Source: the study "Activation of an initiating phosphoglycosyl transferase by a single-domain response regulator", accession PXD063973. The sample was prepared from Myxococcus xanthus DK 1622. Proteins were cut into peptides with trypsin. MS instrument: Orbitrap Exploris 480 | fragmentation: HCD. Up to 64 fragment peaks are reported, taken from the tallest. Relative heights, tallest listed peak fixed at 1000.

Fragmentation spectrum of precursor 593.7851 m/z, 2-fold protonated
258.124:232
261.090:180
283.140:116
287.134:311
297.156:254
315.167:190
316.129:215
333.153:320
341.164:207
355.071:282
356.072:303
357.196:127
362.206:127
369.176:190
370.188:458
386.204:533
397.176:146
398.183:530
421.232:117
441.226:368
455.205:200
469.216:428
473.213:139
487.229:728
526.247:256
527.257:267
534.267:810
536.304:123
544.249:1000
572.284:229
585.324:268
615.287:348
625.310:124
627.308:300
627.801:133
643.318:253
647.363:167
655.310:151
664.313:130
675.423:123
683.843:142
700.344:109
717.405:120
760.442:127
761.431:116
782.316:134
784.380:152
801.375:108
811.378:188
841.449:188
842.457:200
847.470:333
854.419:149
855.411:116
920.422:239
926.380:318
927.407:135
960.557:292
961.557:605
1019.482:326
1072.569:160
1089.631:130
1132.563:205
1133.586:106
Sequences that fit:
1. VSQAWAGPGWGA - 0.99
Mods: none
Elemental formula: C55H75N15O15
Precursor error: -0.9 ppm
Matched intensity: 36%
Bond coverage: 6 of 11
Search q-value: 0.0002
Protein: Rhs element Vgr family protein (MXAN_4800, Q1D312)
Organism: Myxococcus xanthus
Residues the ladder does not order: V1-Q3, P8-G9, W10-A12
Assignments:
  283.140 int AGPG
  287.134 int SQA
  297.156 b3-H2O
  315.167 b3
  333.153 y3
  341.164 int PGW
  369.176 b4-NH3
  386.204 b4
  398.183 int GPGW
  473.213 int SQAW
  487.229 y5
  544.249 y6
  572.284 b5
  615.287 y7
  625.310 b6-H2O
  643.318 b6
  700.344 b7
  801.375 y8
  854.419 b9